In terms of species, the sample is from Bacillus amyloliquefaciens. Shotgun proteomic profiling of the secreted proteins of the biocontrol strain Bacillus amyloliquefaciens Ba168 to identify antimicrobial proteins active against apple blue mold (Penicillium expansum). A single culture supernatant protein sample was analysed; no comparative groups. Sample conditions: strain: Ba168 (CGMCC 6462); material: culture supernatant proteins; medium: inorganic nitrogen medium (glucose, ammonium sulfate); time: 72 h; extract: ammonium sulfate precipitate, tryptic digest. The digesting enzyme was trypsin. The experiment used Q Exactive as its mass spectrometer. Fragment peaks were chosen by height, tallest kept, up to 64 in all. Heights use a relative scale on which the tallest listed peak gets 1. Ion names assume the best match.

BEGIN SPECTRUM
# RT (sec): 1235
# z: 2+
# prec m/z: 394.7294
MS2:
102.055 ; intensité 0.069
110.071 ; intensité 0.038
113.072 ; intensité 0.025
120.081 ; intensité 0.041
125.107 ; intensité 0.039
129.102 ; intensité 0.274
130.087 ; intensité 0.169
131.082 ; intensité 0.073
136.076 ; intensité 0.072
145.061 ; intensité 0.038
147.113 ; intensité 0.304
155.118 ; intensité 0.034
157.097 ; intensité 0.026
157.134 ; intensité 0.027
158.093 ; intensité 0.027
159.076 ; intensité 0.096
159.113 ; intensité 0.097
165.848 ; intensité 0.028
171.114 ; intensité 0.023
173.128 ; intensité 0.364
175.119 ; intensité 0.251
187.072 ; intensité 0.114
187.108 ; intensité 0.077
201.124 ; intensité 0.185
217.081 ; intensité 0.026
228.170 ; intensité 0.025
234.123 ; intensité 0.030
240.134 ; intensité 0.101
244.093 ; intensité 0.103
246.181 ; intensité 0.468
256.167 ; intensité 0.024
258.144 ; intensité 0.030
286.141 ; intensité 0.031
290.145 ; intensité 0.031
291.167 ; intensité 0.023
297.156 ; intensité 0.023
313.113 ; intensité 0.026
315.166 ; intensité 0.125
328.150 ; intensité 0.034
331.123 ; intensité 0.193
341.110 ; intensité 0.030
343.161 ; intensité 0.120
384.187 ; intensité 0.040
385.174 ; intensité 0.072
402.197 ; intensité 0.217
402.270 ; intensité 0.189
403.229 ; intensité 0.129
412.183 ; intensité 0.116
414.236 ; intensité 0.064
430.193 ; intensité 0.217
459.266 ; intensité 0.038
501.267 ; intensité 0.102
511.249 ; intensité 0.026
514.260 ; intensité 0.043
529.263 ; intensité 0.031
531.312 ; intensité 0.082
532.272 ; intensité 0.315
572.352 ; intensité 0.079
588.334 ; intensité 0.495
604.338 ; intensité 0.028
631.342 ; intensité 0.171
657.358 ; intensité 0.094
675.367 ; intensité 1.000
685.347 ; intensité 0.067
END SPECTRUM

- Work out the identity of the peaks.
  147.113: y1+ +K
246.181: y2+ +V
402.270: y4+ +GV
531.312: y5+ +E
588.334: y6+ +G
675.367: y7+ +S
201.124: b2+ +LS
258.144: b3+ +G
129.102: y1-H2O+
130.087: y1-NH3+
228.170: y2-H2O+
657.358: y7-H2O+
240.134: b3-H2O+
173.128: a2+
145.061: int(SG)
157.097: int(GV)
159.076: int(GE-CO)
187.072: int(GE)
244.093: int(GEG)
256.167: int(GVV)
286.141: int(EGV)
331.123: int(SGEG)
343.161: int(GEGV)
102.055: E immonium

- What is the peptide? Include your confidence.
  - LSGEGVVK (prob. 0.99)

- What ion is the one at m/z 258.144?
  At m/z 258.144 the ion is b3+, which denotes the first 3 residues (LSG), charge 1+.

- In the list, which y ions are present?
  y1, y2, y4, y5, y6 and y7.

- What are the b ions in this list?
  b2 and b3.

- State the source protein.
  Enolase (eno, A0A9Q3LJG5), residues 258 to 265.